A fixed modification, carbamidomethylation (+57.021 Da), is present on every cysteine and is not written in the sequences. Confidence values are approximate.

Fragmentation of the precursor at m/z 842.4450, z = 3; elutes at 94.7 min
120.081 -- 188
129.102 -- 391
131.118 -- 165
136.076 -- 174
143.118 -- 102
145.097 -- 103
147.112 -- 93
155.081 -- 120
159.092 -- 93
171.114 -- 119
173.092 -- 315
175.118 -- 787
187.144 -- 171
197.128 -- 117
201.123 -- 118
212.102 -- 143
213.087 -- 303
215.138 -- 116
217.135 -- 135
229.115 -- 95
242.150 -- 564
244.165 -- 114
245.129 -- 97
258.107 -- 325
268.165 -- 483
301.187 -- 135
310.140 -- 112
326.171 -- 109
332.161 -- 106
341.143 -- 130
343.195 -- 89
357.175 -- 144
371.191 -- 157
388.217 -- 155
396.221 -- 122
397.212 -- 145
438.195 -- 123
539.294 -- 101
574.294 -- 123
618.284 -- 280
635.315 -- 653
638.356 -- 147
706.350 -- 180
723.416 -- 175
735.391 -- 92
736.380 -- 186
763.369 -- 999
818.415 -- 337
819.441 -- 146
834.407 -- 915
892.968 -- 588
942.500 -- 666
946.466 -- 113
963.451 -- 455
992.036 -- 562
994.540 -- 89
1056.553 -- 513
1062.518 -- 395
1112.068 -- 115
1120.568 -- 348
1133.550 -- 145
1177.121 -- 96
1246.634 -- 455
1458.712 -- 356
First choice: ATLQEVVGLRPDLAVEAGAPYAER [99%]
Modifications: none
Precursor mass error: -6.1 ppm
Share of listed intensity explained: 77%
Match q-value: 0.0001
Organism: Felis catus
Precursor neutral mass: 2524.313 Da
Order taken from the database: A1-T2, G8-R10, P11-D12, Y21-E23
Peak annotations: 175.118 is y1, 635.315 is y5, 706.350 is y6, 763.369 is y7, 834.407 is y8, 963.451 is y9, 1062.518 is y10, 1133.550 is y11, 1246.634 is y12, 1458.712 is y14, 892.968 is y17^2+, 942.500 is y18^2+, 992.036 is y19^2+, 1056.553 is y20^2+, 1120.568 is y21^2+, 1177.121 is y22^2+, 173.092 is b2, 994.540 is b20^2+, 618.284 is y5-NH3, 1112.068 is y21-NH3^2+, 155.081 is b2-H2O, 268.165 is b3-H2O, 396.221 is b4-H2O, 397.212 is b4-NH3, 145.097 is a2, 143.118 is internal-GL-CO, 171.114 is internal-GL, 187.144 is internal-TL-CO, 197.128 is internal-TL-H2O, 213.087 is internal-PD, 215.138 is internal-TL, 242.150 is internal-LQ, 258.107 is internal-QE, 326.171 is internal-PDL, 332.161 is internal-APY, 343.195 is internal-TLQ, 357.175 is internal-QEV, 371.191 is internal-LQE, 136.076 is immonium Y

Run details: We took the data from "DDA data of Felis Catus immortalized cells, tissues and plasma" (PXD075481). Biological source: Felis catus. Tissue homogenized in 8 M urea, reduced (TCEP), alkylated (iodoacetamide), trypsin digested, C18 cleaned; nanoLC DDA on Q Exactive HF, mostly 4 h gradients, three replicate runs per tissue. Recorded for this sample: material: brain tissue; health: healthy. Proteins were subjected to digestion with trypsin. The fragmentation method was HCD, and the measurements were made on Q Exactive HF.